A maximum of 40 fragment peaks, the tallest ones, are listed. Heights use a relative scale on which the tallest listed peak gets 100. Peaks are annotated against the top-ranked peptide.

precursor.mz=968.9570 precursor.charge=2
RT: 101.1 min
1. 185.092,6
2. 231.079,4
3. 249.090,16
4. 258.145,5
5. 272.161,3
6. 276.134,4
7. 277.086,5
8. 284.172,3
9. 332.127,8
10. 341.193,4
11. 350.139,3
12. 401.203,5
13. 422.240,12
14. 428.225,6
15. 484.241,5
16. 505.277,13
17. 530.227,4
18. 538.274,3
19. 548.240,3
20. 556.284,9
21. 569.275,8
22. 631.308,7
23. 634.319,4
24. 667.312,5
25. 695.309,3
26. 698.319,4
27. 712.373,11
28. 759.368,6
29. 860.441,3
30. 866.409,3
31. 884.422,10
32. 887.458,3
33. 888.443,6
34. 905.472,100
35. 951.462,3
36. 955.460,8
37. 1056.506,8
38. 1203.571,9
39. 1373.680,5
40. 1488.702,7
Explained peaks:
  249.090 b2
  712.373 y8
  884.422 y10
  556.284 y6
  1203.571 y13
  1056.506 y12
  955.460 y11
  332.127 b3-H2O
  1488.702 y16
  428.225 y4
  185.092 b2-CH4SO
  1373.680 y15
  231.079 b2-H2O
  341.193 y3
  350.139 b3
  866.409 y10-H2O
  284.172 y2
  538.274 y6-H2O
Putative peptide: M(ox)TTVDGLFTAGDGVGASGHK
Reliability: 0.99
Intensity explained: 37%; Bonds covered: 13 of 19; Source protein: Adenylylsulfate reductase, alpha subunit (apsA, Q8KE27); Location: 445-464; Neutral mass: 1935.899 Da

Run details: Source organism: Chlorobaculum tepidum TLS. The sample: material: whole cell lysate; time: 40 hours post incubation. Proteolysis: trypsin. Which fragmentation method? HCD.